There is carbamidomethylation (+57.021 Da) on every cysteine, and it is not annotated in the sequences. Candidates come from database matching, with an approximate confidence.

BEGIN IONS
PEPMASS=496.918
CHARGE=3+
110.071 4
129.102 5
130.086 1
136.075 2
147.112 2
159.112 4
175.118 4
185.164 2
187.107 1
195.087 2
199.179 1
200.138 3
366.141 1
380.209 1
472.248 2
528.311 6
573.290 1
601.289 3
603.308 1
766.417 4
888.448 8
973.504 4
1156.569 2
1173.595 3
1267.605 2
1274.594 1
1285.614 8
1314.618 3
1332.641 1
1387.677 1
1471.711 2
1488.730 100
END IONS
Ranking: {"SVEREERGELER": "99%"}
Chemical formula: C59H101N21O24; Monoisotopic mass: 1487.7328 Da; Cleavages seen: 7 of 11; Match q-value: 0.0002; Organism: Homo sapiens; Precursor neutral mass: 1487.732 Da
Ions assigned:
a2: 159.11
y1: 175.12
b2: 187.11
y6++: 380.21
b4: 472.25
b5: 601.29
y5: 603.31
y7: 888.45
y9-NH3: 1156.57
y9: 1173.60
y10-NH3: 1285.61
b11: 1314.62
parent: 1488.73

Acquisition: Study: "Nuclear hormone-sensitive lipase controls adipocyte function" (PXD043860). Sample: Homo sapiens. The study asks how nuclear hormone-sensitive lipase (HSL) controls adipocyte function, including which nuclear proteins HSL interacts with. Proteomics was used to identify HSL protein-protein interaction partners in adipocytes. Digest: trypsin. Data were collected on Q Exactive. Note that fragments of known charge are reported as if singly charged.